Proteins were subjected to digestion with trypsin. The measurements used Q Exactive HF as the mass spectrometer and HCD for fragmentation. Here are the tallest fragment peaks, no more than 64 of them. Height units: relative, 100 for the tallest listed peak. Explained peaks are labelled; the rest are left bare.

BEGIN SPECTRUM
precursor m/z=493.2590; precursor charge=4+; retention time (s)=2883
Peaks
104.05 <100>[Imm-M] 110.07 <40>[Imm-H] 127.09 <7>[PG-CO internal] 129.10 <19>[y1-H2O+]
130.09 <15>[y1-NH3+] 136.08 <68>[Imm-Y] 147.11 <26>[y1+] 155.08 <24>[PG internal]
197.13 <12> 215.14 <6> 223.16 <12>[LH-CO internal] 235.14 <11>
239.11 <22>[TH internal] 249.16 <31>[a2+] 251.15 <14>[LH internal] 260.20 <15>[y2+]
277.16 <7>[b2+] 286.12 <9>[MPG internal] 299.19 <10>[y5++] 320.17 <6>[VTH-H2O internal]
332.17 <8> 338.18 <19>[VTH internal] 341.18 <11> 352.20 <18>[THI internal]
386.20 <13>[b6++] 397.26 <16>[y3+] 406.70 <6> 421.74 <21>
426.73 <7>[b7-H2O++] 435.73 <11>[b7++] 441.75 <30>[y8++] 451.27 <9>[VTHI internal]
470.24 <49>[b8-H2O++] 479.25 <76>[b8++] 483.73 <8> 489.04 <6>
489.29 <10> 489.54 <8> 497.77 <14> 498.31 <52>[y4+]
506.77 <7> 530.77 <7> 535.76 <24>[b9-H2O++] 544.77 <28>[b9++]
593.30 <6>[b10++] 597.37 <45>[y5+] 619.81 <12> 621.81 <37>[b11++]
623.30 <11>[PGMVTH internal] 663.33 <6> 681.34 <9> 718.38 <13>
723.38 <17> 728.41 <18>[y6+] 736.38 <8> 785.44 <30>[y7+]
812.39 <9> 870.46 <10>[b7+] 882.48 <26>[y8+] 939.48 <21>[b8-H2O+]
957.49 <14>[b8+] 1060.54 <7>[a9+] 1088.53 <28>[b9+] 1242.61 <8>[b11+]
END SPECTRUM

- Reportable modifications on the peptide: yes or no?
  No, nothing to report.

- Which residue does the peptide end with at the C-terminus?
  Lysine, i.e. K.

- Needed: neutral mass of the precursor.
  1969.007 Da, obtained as 4 × (m/z − 1.00728).

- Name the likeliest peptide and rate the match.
  YLHRNSVSMPGMVTHIK (prob. 99%)